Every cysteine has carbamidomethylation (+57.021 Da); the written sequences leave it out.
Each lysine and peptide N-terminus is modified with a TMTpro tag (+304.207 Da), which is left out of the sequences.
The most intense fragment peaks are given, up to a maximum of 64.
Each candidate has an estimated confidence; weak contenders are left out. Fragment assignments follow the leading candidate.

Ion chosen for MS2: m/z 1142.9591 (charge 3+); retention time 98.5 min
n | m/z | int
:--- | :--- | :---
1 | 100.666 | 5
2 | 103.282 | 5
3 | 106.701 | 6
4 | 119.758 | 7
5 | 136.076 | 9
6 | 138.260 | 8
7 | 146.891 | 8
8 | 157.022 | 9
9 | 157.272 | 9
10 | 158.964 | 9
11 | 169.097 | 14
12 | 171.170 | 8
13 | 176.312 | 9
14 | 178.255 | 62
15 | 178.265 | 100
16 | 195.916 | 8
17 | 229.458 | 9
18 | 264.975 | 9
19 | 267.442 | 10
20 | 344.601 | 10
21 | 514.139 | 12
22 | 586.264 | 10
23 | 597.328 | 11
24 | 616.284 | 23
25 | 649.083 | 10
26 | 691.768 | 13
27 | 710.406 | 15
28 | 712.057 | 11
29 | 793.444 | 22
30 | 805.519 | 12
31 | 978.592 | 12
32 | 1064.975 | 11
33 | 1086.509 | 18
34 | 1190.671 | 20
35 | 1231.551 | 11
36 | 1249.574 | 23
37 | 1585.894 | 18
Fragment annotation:
ion	m/z
b7	1249.574
y11²⁺	793.444
y7	1190.671
y11	1585.894
b6	1086.509
b3	710.406
y5	978.592
b2	597.328
b7-H2O	1231.551
immonium Y	136.076
Call: YELCDTYPALLVVPANIPDEELKR
Certainty: probable, 90%
Mods: only the fixed ones | Chemical formula: C143[13C]14H250N32[15N]4O46S | Error: +4.5 ppm | Cleavages seen: 7 of 23 | Precursor neutral mass: 3425.855 Da | Residues whose order the peaks leave open: Y1-E2, C4-T6, P8-V13, P14-I17, P18-D19, E20-R24

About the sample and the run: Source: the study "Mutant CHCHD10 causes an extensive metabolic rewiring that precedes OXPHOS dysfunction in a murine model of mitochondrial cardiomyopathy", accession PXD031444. Derived from Mus musculus. Recorded for this sample: material: heart. The enzyme used for digestion was trypsin. The spectra come from Orbitrap Fusion Lumos, and fragmentation was by HCD.